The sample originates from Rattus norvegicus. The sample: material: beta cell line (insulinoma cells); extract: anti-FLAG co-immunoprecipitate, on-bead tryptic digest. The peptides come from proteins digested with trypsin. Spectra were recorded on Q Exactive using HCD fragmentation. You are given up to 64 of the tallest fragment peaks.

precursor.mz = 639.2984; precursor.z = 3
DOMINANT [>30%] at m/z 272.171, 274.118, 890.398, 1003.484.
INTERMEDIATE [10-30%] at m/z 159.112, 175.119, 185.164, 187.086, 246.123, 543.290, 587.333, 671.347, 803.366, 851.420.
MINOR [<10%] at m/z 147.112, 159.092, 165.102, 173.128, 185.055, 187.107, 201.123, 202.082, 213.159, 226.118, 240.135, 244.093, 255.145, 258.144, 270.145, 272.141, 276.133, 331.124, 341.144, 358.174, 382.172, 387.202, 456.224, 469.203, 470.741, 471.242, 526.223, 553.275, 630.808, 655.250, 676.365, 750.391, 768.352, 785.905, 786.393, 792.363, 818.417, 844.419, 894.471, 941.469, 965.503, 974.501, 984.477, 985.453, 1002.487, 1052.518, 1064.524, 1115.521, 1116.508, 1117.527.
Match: NSEPQDQGELFQGVDPR [secure, 99%]
Mods: none; Formula: C80H122N24O31; Error: +1.3 ppm; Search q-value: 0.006; Protein: Neurosecretory protein VGF (Vgf, P20156); Species: Rattus norvegicus; Measured neutral mass: 1914.873 Da; Order not shown by the fragments: N1-S2, P4-L10, G13-V14
Peak assignments: 175.119 y_1; 185.055 b_2-NH3; 202.082 b_2; 255.145 y_2-NH3; 272.171 y_2; 331.124 b_3; 341.144 internal-PQD; 387.202 y_3; 469.203 internal-PQDQ; 526.223 internal-PQDQG; 543.290 y_5; 671.347 y_6; 818.417 y_7